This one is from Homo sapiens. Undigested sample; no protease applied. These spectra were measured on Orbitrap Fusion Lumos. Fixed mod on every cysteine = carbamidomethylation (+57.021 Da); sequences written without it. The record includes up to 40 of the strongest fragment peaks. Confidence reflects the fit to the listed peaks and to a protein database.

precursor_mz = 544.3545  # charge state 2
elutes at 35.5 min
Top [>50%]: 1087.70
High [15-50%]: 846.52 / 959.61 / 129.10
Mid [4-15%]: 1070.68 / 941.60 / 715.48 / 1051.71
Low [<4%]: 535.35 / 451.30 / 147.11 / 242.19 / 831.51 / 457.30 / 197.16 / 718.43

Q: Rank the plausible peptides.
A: KLMTVRIVK (0.99)

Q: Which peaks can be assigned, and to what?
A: {"y(1)-H2O": 129.10, "y(1)": 147.11, "b(2)": 242.19, "p-H2O++": 535.35, "y(6)": 715.48, "y(7)": 846.52, "b(8)": 941.60, "y(8)": 959.61, "p": 1087.70}

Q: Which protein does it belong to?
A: Small ribosomal subunit protein uS7 (RPS5, P46782), residues 86 to 94.